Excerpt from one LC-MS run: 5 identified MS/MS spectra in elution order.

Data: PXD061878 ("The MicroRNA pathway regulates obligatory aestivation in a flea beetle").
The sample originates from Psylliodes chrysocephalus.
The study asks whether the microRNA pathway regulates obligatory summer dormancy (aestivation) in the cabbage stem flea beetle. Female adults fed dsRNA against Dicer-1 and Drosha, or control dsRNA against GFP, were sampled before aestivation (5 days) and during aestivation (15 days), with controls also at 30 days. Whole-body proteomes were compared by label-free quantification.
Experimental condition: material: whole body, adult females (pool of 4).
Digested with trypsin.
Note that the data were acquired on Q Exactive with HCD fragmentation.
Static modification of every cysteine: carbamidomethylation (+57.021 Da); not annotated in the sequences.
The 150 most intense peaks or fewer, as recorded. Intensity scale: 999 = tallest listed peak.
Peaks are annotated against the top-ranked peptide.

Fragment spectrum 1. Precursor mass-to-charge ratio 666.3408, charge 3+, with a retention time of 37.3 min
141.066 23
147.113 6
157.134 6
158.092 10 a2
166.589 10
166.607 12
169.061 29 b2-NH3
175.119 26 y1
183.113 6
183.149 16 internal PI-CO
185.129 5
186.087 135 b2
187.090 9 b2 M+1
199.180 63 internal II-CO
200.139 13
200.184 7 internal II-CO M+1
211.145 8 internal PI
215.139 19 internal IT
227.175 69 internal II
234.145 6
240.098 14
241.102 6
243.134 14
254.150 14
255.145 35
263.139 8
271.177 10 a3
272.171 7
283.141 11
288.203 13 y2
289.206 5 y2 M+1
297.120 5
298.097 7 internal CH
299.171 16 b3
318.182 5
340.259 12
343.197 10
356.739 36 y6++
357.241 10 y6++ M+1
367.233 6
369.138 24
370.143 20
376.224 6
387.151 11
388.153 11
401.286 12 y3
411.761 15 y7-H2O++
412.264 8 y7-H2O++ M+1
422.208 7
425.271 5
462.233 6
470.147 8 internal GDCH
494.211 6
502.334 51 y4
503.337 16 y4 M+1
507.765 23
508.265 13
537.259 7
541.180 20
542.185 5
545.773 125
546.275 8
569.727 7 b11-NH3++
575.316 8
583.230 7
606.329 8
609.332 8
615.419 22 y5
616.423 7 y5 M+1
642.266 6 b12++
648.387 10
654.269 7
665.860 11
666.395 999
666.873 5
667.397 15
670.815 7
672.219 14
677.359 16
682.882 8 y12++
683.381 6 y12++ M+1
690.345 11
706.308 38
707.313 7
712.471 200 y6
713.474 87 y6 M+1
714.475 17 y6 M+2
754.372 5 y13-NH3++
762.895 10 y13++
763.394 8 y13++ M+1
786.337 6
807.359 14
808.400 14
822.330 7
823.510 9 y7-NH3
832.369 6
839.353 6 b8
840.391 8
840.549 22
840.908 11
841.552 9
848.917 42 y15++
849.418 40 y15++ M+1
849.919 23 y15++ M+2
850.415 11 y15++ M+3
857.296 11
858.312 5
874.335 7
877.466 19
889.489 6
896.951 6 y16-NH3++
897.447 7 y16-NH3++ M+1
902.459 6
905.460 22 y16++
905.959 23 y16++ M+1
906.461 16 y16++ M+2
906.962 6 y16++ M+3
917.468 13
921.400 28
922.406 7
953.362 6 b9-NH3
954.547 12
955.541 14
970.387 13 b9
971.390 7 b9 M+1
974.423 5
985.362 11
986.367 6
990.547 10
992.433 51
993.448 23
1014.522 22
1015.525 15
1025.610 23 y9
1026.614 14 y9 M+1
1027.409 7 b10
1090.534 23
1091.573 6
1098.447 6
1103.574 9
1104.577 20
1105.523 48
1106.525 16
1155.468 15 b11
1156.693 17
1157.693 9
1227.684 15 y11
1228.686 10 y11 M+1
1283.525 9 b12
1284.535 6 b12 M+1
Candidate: ANIGDCHAMGQQPITIIR selected as M+2 (99%)
Modifications: only the fixed ones
Share of listed intensity explained: 37%
Protein's organism: Psylliodes chrysocephalus

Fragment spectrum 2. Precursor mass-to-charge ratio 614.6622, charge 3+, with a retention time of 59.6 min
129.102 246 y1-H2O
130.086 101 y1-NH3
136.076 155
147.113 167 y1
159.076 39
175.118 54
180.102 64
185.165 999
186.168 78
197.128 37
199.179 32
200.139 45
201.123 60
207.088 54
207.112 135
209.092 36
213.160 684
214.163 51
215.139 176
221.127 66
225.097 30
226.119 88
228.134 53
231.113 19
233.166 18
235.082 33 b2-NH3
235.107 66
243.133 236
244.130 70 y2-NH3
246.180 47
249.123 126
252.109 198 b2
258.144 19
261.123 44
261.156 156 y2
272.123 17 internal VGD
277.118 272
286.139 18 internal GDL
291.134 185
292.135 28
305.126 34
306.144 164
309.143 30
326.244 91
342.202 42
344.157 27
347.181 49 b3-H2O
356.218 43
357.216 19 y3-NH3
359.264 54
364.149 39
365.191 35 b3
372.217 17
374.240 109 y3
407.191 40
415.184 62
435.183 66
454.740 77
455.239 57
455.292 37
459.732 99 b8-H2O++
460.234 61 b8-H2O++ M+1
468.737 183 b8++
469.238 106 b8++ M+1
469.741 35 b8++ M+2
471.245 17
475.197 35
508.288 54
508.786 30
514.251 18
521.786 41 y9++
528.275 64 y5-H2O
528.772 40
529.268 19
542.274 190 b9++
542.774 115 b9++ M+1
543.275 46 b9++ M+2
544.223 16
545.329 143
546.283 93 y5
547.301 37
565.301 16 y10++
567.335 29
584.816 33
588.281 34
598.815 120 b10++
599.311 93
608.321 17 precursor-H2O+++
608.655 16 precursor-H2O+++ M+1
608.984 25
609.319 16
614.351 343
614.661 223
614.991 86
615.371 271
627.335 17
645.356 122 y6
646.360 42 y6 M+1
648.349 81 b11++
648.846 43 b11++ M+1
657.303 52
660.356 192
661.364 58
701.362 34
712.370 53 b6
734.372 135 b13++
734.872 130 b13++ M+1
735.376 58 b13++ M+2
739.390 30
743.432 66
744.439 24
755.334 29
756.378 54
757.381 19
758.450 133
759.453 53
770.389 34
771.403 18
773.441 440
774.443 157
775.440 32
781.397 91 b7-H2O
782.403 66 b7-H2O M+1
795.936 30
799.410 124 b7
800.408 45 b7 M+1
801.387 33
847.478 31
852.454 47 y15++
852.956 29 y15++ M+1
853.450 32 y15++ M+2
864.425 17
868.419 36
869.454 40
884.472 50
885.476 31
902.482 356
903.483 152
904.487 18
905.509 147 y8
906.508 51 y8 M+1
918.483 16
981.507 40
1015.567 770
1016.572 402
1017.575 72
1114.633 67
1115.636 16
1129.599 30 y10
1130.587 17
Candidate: HNLSFLSHFLVGDLNK selected as M+1 (99%)
Modifications: none
Share of listed intensity explained: 27%
Protein's organism: Psylliodes chrysocephalus

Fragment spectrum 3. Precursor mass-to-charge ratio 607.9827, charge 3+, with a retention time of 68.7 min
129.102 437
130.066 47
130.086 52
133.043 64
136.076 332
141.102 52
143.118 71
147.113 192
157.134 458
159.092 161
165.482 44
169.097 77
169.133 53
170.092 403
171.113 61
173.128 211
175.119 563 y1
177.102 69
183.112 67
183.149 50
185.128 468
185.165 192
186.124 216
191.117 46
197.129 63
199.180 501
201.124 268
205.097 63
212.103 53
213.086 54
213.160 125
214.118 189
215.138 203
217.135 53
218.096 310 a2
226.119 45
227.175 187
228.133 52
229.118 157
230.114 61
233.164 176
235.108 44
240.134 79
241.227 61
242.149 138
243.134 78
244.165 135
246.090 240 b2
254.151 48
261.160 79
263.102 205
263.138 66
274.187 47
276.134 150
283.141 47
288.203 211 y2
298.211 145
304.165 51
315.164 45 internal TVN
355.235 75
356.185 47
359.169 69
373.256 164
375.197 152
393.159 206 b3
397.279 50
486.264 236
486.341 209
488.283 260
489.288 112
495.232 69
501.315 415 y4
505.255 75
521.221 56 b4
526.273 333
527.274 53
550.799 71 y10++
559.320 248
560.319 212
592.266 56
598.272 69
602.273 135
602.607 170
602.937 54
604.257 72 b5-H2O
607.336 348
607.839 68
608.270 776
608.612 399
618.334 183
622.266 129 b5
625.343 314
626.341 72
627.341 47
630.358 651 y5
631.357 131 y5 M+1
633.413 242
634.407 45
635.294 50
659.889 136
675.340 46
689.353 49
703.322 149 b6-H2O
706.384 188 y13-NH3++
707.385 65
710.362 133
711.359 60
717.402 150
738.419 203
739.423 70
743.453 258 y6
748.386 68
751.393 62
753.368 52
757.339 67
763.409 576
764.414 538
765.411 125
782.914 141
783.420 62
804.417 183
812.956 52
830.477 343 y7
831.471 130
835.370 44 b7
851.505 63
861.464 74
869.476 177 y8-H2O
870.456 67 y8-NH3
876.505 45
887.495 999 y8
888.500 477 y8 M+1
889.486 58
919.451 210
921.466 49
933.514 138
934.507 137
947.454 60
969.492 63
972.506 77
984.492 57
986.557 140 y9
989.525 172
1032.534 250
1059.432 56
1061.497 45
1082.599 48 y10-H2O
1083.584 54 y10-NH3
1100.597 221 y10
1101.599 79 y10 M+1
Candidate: NMFQTVNVGSLENVIR selected as M+1 (99%)
Modifications: none
Share of listed intensity explained: 27%
Protein's organism: Psylliodes chrysocephalus

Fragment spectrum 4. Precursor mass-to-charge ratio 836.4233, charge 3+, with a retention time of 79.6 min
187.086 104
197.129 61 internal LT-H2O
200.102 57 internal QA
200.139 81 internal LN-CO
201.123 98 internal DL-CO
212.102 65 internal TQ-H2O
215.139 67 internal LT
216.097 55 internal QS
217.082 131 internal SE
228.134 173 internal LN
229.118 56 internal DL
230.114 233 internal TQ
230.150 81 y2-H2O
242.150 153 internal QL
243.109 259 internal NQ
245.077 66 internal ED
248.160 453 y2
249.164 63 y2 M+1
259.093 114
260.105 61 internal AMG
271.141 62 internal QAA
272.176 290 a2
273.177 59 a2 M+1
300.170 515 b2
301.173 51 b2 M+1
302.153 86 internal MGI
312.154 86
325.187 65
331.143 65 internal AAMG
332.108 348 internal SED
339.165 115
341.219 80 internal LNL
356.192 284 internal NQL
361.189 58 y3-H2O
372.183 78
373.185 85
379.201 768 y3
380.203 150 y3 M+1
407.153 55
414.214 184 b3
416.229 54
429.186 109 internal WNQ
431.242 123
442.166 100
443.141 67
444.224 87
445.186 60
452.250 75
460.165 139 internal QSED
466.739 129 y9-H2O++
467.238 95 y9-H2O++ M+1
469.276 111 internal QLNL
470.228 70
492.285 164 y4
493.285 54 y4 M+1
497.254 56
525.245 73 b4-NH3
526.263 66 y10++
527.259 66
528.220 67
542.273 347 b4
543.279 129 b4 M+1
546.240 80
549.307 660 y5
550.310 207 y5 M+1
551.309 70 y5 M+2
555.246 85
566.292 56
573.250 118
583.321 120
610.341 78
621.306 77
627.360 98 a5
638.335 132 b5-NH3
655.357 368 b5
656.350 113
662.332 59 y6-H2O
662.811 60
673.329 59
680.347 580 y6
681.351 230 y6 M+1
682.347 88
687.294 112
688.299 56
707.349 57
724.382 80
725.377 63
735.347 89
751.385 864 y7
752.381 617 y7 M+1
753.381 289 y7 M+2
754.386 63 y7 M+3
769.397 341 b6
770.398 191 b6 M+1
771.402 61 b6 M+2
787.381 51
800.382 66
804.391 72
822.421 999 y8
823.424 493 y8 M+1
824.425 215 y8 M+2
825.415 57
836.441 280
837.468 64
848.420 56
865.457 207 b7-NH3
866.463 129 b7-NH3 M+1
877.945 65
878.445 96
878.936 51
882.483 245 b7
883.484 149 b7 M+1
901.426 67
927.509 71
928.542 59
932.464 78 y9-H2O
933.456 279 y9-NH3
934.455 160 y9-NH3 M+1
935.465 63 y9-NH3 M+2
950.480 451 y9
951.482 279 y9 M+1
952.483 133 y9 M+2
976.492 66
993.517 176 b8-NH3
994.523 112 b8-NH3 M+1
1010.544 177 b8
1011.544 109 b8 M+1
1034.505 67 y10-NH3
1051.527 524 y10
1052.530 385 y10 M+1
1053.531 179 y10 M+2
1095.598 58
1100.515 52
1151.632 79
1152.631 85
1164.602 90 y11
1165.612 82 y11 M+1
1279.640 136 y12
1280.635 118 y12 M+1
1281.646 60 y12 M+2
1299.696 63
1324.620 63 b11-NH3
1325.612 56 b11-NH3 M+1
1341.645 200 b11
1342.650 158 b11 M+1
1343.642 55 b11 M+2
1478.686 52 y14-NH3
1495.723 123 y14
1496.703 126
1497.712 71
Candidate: LWNQLNLQSEDLTQAAMGIMTK selected as M+2 (99%)
Modifications: none
Share of listed intensity explained: 80%
Protein's organism: Psylliodes chrysocephalus

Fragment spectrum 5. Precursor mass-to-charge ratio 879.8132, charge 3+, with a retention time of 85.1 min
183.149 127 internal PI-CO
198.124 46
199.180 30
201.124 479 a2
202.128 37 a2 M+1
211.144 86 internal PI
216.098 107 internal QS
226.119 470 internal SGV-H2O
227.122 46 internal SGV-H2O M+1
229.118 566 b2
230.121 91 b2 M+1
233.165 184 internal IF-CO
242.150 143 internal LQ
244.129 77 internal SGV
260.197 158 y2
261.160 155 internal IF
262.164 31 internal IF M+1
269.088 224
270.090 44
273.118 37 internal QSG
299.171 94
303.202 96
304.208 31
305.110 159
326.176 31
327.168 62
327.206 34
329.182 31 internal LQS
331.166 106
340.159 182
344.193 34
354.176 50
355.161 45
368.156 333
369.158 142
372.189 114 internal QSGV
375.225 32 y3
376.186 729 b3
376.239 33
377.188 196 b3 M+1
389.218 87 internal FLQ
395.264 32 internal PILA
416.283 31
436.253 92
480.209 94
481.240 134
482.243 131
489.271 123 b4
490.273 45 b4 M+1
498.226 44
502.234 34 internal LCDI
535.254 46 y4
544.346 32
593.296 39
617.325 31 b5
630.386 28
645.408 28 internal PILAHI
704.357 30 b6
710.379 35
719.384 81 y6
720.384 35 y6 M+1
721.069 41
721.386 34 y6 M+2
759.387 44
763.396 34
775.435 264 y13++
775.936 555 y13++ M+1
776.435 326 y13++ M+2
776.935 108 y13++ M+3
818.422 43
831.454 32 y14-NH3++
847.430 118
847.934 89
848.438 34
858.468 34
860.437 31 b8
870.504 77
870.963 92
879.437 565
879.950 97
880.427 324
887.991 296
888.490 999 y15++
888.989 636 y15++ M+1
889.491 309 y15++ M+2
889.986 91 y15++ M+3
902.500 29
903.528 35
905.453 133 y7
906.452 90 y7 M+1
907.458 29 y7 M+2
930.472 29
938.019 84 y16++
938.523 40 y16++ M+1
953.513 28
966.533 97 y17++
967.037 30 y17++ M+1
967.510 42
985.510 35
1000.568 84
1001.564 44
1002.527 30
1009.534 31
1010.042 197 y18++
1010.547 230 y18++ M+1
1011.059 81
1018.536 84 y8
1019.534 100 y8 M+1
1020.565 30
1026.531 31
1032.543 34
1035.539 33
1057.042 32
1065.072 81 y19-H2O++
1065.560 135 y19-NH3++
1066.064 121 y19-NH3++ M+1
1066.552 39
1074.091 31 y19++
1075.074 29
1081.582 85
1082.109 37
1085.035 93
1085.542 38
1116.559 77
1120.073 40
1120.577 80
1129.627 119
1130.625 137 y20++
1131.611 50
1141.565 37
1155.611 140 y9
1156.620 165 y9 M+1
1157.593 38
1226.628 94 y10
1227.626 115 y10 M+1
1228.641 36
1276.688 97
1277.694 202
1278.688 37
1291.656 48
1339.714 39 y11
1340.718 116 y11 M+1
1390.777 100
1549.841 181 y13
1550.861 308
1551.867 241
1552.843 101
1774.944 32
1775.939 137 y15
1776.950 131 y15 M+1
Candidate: DIFLQSGVPQ[+0.9840]PILAHIWALCDIK selected as M+2 (90%)
Modifications: deamidation on Q10
Share of listed intensity explained: 60%
Protein's organism: Psylliodes chrysocephalus